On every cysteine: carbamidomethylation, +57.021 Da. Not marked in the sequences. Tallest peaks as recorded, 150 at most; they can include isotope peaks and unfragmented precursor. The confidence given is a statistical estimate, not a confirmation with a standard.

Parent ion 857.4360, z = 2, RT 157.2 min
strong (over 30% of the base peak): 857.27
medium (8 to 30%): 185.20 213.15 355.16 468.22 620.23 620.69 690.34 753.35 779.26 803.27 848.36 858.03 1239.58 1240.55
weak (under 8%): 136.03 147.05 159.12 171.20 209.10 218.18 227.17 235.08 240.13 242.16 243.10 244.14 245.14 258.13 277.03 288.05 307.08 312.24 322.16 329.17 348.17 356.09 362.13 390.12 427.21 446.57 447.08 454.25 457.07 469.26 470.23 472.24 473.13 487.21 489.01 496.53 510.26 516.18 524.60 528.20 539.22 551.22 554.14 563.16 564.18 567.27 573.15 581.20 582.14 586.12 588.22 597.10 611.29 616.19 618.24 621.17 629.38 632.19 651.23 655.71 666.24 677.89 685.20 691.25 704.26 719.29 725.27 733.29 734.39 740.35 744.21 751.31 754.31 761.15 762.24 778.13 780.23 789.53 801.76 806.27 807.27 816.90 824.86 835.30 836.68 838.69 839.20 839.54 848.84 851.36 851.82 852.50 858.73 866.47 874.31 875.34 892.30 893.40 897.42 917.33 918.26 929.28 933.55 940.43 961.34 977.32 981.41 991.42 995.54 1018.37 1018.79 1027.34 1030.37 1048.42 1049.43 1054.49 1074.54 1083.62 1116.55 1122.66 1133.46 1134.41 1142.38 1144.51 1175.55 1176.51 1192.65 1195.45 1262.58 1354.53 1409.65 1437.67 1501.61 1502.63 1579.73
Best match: LVFDPM[+15.9949]ELSVLFCK
Estimated probability: 0.99
Alternatives: nothing close
Modifications: oxidation on M6
Matched intensity: 22%
Bonds covered: 11 of 13
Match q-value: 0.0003
Species: Mus musculus
Observed mass: 1712.857 Da
Residues the ladder does not order: L1-V2, P5-M6
Annotated peaks: 147.05 [y1]; 185.20 [a2]; 213.15 [b2]; 307.08 [y2]; 454.25 [y3]; 567.27 [y4]; 620.23 [y10++]; 666.24 [y5]; 677.89 [y11++]; 719.29 [b6]; 751.31 [y12++]; 753.35 [y6]; 754.31 [y6 iso1]; 866.47 [y7]; 961.34 [b8]; 995.54 [y8]; 1048.42 [b9]; 1049.43 [b9 iso1]; 1239.58 [y10]; 1240.55 [y10 iso1]; 1354.53 [y11]; 1501.61 [y12]; 1502.63 [y12 iso1]

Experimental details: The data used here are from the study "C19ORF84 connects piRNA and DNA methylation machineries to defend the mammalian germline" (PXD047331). organism=Mus musculus. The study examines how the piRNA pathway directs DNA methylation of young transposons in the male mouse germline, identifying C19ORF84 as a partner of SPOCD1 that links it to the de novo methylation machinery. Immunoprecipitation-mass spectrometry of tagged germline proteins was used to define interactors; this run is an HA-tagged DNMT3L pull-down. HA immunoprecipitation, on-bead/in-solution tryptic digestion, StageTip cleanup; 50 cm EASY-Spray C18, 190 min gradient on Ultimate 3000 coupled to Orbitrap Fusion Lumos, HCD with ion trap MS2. Protein cleavage by trypsin. Run on Orbitrap Fusion Lumos, fragmented with HCD. Fragment m/z values are accurate only to about 0.5.